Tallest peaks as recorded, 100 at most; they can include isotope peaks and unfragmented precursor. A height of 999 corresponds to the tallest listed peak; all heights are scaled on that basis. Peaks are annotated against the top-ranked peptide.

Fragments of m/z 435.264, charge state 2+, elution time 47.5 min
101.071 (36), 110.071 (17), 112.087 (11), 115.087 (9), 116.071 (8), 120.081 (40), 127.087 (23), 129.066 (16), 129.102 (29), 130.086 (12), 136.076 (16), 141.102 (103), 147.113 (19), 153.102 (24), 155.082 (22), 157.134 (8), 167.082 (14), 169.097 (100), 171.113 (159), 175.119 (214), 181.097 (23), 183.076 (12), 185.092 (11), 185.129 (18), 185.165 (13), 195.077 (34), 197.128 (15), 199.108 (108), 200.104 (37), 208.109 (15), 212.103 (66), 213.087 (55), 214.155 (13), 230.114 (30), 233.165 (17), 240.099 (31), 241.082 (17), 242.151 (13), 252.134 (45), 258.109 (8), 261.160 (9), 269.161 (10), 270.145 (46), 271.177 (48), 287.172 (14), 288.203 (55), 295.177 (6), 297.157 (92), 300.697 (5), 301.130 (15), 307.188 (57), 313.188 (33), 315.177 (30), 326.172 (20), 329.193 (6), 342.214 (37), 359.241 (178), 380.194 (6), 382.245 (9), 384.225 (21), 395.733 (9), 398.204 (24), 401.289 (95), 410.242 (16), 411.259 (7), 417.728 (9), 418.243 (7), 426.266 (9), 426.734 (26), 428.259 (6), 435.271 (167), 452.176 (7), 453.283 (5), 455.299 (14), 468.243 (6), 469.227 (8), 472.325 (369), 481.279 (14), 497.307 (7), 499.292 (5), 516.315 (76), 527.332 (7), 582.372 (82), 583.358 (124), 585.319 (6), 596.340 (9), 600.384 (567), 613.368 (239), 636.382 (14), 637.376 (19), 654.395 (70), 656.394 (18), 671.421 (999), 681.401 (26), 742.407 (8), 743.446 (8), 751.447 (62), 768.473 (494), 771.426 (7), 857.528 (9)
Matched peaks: 175.12 y(1)+ +R, 288.20 y(2)+ +L, 359.24 y(3)+ +A, 472.33 y(4)+ +I, 600.38 y(5)+ +Q, 300.70 y(5)++, 671.42 y(6)+ +A, 768.47 y(7)+ +P, 199.11 b(2)+ +TP, 270.15 b(3)+ +A, 398.20 b(4)+ +Q, 271.18 y(2)-NH3+, 342.21 y(3)-NH3+, 455.30 y(4)-NH3+, 583.36 y(5)-NH3+, 654.40 y(6)-NH3+, 751.45 y(7)-NH3+, 181.10 b(2)-H2O+, 252.13 b(3)-H2O+, 380.19 b(4)-H2O+, 171.11 a(2)+, 242.15 a(3)+, 141.10 internal PA-CO, 157.13 internal IA-CO, 169.10 internal PA, 185.13 internal IA, 200.10 internal AQ, 297.16 internal PAQ, 313.19 internal AQI, 384.23 internal AQIA, 410.24 internal PAQI, 481.28 internal PAQIA, 101.07 imm. Q, 112.09 imm. R-NH3
Top candidate: TPAQIALR 99%
Modified residues: none
Matched intensity: 71%
Cleavages seen: 7 of 7
Probable co-eluting peptide: QEPDLIR, charge 2, m/z 435.74; its peaks: 258.11 b(2)+, 401.29 y(3)+, 516.32 y(4)+, 613.37 y(5)+, 742.41 y(6)+

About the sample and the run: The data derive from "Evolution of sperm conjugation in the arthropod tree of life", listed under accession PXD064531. The sample: organism: Cuerna striata; material: spermatostyles (pooled from several males); extract: SDS-PAGE gel slice, in-gel tryptic digest; fraction: gel slice 2. Enzyme used for proteolysis: trypsin. Instrument for these spectra: Orbitrap Fusion Lumos.